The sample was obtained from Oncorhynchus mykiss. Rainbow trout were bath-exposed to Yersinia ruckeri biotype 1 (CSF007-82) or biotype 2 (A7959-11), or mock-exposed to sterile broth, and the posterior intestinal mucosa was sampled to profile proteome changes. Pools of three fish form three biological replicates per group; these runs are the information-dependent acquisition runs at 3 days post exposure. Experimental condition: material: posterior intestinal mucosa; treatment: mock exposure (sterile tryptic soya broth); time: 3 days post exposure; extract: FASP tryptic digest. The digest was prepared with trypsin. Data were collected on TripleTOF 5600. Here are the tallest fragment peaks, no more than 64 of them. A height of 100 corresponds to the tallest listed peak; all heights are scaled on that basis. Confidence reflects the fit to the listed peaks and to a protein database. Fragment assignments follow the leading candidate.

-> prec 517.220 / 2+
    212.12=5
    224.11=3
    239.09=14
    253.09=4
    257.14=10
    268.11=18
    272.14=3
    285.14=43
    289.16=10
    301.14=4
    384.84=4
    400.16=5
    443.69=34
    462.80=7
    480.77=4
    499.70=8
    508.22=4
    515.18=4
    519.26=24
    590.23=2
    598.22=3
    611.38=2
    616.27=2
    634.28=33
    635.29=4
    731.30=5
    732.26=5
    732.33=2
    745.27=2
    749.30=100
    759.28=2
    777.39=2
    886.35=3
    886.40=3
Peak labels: 253.09 is int. HD, 257.14 is a2, 272.14 is y2-NH3, 285.14 is b2, 289.16 is y2, 400.16 is b3, 443.69 is y7^2, 508.22 is precursor-H2O^2, 515.18 is b4, 519.26 is y4, 598.22 is b5-H2O, 616.27 is y5-H2O, 634.28 is y5, 731.30 is y6-H2O, 745.27 is b6, 749.30 is y6, 886.35 is y7
Candidates:
1. FHDDTENR [0.99]
Modified residues: none; Explained intensity: 77%; Precursor neutral mass: 1032.425 Da; Order not shown by the fragments: T5-E6, N7-R8